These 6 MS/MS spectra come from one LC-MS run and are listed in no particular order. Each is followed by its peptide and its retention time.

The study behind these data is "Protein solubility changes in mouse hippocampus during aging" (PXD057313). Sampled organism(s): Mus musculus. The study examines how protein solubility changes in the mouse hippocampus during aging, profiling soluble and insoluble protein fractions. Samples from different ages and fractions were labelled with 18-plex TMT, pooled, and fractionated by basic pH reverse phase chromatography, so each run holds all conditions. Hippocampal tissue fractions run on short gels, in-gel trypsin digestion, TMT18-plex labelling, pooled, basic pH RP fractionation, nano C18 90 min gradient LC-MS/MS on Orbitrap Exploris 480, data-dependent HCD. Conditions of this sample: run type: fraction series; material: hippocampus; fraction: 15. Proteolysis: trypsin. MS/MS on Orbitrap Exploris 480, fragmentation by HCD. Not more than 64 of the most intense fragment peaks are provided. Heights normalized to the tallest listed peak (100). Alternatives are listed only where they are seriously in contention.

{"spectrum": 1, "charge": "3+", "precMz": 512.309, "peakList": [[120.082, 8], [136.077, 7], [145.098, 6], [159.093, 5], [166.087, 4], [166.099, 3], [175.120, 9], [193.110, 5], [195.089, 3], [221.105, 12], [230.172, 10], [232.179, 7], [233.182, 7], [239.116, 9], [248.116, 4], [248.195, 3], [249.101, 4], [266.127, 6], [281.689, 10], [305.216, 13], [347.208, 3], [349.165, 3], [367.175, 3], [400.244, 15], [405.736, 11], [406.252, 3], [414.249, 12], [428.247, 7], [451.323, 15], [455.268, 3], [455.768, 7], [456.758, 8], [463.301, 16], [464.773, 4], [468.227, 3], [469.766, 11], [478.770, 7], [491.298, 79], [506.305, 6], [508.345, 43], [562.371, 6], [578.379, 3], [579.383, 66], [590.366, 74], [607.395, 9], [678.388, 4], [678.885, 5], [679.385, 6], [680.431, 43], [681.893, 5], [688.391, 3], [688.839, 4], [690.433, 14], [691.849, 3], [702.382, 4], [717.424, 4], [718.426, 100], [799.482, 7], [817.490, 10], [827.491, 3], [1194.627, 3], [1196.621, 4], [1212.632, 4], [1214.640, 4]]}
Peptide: (tmtpro)-WVQHTAGK(tmtpro)
Confidence in the match: 0.99
Also possible: none in contention
Peak annotations: 159.093 immonium W | 221.105 int(HT-H2O) | 239.116 int(HT) | 266.127 int(QH) | 305.216 whole tag | 349.165 int(QHT-H2O) | 367.175 int(QHT) | 400.244 y5-H2O++ | 428.247 b4++ | 451.323 y1+ | 463.301 a1+ | 469.766 b5-H2O++ | 478.770 b5++ | 491.298 b1+ | 506.305 precursor-H2O+++ | 508.345 y2+ | 562.371 a2+ | 579.383 y3+ | 590.366 b2+ | 680.431 y4+ | 690.433 a3+ | 718.426 b3+ | 799.482 y5-H2O+ | 817.490 y5+
Elution time: 52.5 minutes

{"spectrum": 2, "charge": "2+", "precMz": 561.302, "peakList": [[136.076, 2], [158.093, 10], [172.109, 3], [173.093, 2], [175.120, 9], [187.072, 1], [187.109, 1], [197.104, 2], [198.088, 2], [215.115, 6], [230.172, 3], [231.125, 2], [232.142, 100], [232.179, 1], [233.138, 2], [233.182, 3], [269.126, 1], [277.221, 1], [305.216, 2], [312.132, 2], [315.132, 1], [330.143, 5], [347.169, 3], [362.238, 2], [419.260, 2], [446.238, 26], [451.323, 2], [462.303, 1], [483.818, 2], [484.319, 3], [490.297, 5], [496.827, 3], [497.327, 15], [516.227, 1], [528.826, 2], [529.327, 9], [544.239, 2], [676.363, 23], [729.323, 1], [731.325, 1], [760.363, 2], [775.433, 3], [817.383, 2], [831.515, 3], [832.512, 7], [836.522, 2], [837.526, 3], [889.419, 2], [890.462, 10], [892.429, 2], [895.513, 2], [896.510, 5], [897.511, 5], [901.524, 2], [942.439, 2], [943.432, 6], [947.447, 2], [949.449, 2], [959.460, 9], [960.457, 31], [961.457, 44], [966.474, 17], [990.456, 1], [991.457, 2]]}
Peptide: (tmtpro)-GGAADVDGR
Confidence in the match: 0.99
Also possible: none in contention
Peak annotations: 158.093 y1-NH3+ | 175.120 y1+ | 187.072 int(AD) | 215.115 y2-NH3+ | 232.142 y2+ | 305.216 whole tag | 315.132 int(GAAD) | 330.143 y3-NH3+ | 347.169 y3+ | 362.238 b1+ | 419.260 b2+ | 446.238 y4+ | 462.303 a3+ | 490.297 b3+ | 544.239 y5-NH3+ | 676.363 b5+ | 760.363 y8+ | 775.433 b6+ | 890.462 b7+
Elution time: 16.3 minutes

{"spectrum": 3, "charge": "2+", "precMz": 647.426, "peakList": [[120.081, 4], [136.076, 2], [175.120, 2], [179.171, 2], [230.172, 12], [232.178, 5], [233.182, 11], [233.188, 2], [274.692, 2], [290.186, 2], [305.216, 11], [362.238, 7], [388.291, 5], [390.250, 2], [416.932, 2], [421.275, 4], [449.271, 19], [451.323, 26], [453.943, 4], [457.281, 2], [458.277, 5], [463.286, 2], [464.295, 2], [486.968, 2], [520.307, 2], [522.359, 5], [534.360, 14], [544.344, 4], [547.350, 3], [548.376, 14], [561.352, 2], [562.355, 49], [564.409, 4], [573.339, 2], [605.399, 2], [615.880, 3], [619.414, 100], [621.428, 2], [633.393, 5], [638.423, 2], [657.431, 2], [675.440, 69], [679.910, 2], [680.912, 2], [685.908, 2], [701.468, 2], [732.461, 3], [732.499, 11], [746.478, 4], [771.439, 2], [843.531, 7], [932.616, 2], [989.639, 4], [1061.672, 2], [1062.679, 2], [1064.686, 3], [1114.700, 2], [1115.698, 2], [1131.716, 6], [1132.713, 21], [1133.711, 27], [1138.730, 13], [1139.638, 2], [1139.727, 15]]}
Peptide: (tmtpro)-GSLLPAK(tmtpro)
Confidence in the match: 0.90
Also possible: (tmtpro)-GSILPAK(tmtpro), 0.05
Peak annotations (best match): 305.216 whole tag | 362.238 b1+ | 421.275 a2+ | 449.271 b2+ | 451.323 y1+ | 522.359 y2+ | 534.360 a3+ | 544.344 b3-H2O+ | 562.355 b3+ | 619.414 y3+ | 638.423 precursor-H2O++ | 657.431 b4-H2O+ | 675.440 b4+ | 732.499 y4+ | 843.531 b6+ | 932.616 y6+
Elution time: 88.5 minutes

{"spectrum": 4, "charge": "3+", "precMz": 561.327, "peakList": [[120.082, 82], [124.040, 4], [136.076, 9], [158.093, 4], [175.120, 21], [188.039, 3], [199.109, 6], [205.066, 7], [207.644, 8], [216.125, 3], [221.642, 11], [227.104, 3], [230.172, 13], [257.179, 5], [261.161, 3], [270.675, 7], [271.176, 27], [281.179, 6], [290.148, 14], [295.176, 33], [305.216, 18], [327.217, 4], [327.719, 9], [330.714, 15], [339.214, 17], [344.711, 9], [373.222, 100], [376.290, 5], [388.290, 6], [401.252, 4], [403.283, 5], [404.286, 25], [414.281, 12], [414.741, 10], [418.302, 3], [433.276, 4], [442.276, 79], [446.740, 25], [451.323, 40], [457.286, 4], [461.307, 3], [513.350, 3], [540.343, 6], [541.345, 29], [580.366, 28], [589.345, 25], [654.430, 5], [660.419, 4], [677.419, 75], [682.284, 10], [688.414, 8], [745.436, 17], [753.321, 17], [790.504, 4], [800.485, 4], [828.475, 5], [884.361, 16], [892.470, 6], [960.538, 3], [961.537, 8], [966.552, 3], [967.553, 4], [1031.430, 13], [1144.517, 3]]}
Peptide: (tmtpro)-HFVGM(ox)LPEK(tmtpro)
Confidence in the match: 0.99
Also possible: none in contention
Peak annotations: 120.082 immonium F | 199.109 int(PE-CO) | 205.066 int(GM(ox)) | 221.642 b1++ | 227.104 int(PE) | 295.176 b2++ | 305.216 whole tag | 339.214 y3++ | 344.711 b3++ | 373.222 b4++ | 414.281 a1+ | 442.276 b1+ | 446.740 b5++ | 451.323 y1+ | 580.366 y2+ | 589.345 b2+ | 660.419 a3+ | 677.419 y3+ | 688.414 b3+ | 745.436 b4+ | 790.504 y4+ | 828.475 b5-CH4SO+ | 892.470 b5+
Elution time: 89.3 minutes

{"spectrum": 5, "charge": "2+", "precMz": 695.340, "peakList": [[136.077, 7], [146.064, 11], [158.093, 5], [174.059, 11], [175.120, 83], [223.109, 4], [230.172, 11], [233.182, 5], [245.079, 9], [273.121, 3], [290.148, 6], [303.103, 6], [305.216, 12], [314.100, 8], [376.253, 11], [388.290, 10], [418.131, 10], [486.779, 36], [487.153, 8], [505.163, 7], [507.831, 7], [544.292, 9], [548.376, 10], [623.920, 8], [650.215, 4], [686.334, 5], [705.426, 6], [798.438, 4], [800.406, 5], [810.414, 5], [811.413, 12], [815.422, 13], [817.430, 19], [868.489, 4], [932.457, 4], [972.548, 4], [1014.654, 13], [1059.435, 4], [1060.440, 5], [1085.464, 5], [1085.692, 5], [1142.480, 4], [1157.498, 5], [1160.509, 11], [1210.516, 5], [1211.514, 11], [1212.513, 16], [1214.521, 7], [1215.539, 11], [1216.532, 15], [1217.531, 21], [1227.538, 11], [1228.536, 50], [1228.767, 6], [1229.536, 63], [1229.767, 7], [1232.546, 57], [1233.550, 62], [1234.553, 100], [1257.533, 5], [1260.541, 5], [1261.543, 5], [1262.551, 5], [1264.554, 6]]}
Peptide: (ac)-MEDSYK(tmtpro)DR
Confidence in the match: 0.99
Also possible: none in contention
Peak annotations: 136.077 immonium Y | 146.064 a1+ | 158.093 y1-NH3+ | 174.059 b1+ | 175.120 y1+ | 273.121 y2-NH3+ | 290.148 y2+ | 303.103 b2+ | 305.216 whole tag | 418.131 b3+ | 486.779 y5++ | 487.153 b4-H2O+ | 505.163 b4+ | 544.292 y6++ | 650.215 b5-H2O+ | 686.334 precursor-H2O++ | 705.426 y3-NH3+ | 798.438 int(DSYK(tmtpro)) | 868.489 y4-NH3+ | 972.548 y5+
Elution time: 47.6 minutes

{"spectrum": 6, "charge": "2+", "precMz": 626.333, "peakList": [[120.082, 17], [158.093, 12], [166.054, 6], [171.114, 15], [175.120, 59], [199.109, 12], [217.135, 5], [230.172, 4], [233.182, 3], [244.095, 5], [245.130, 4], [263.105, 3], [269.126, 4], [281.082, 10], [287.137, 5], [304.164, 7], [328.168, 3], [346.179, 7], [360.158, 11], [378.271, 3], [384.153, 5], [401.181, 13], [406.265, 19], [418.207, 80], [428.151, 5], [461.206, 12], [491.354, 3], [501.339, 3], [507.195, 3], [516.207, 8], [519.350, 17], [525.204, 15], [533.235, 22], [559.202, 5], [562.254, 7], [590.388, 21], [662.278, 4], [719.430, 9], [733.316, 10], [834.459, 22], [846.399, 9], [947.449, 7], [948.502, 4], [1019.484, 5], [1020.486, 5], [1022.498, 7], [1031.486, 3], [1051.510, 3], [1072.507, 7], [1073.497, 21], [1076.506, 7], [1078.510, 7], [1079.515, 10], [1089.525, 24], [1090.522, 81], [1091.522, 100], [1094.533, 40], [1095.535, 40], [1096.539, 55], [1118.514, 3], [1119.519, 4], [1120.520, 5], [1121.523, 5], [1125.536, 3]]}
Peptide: (tmtpro)-TIAEDNER
Confidence in the match: 0.99
Also possible: none in contention
Peak annotations: 158.093 y1-NH3+ | 175.120 y1+ | 287.137 y2-NH3+ | 304.164 y2+ | 378.271 a1+ | 401.181 y3-NH3+ | 406.265 b1+ | 418.207 y3+ | 491.354 a2+ | 501.339 b2-H2O+ | 516.207 y4-NH3+ | 519.350 b2+ | 533.235 y4+ | 590.388 b3+ | 662.278 y5+ | 719.430 b4+ | 733.316 y6+ | 834.459 b5+ | 846.399 y7+ | 948.502 b6+
Elution time: 23.1 minutes